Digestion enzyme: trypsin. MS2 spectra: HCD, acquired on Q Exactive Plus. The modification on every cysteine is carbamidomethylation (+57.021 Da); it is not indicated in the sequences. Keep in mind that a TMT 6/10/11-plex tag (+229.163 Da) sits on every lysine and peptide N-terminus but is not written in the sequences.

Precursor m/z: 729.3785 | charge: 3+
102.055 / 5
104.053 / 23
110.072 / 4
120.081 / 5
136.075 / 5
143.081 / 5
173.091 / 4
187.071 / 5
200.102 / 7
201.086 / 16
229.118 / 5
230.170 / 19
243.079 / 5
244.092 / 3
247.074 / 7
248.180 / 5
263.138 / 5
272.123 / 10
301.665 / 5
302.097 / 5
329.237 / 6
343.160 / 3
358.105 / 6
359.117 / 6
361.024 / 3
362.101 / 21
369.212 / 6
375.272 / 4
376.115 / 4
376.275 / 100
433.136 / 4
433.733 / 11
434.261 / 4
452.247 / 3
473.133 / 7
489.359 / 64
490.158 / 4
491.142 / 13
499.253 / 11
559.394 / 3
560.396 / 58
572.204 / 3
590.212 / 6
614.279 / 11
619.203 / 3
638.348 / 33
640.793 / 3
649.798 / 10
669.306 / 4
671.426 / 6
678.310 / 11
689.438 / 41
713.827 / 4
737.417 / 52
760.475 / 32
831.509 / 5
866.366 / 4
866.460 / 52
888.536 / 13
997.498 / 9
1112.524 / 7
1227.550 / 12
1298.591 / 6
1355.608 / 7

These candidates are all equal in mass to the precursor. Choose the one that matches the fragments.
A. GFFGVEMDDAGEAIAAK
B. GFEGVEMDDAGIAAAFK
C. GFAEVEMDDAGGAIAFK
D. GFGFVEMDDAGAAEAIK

Answer: D
b and y ions matched: 12 for A, 2 for B, 2 for C and 16 for D.

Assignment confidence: almost certain, 99%
Matched peaks: y1 +K = 376.28, y2 +I = 489.36, y3 +A = 560.40, y4 +E = 689.44, y5 +A = 760.48, y6 +A = 831.51, y7 +G = 888.54, b2 +GF = 434.26, b4 +GF = 638.35, b5 +V = 737.42, b6 +E = 866.46, b7 +M = 997.50, b8 +D = 1112.52, b9 +D = 1227.55, b10 +A = 1298.59, b11 +G = 1355.61, y4-H2O = 671.43, internal AA = 143.08, internal AE-CO = 173.09, internal DA = 187.07, internal AGA = 200.10, internal AE = 201.09, internal VE = 229.12, internal DAG = 244.09, internal MD = 247.07, internal AAE = 272.12, internal DDA = 302.10, internal AAEA = 343.16, internal EMD-H2O = 358.11, internal DDAG = 359.12, internal MDD = 362.10, internal EMD = 376.12, internal MDDA = 433.14, internal EMDD = 491.14, imm(E) = 102.06, imm(M) = 104.05, imm(F) = 120.08, intact tag = 230.17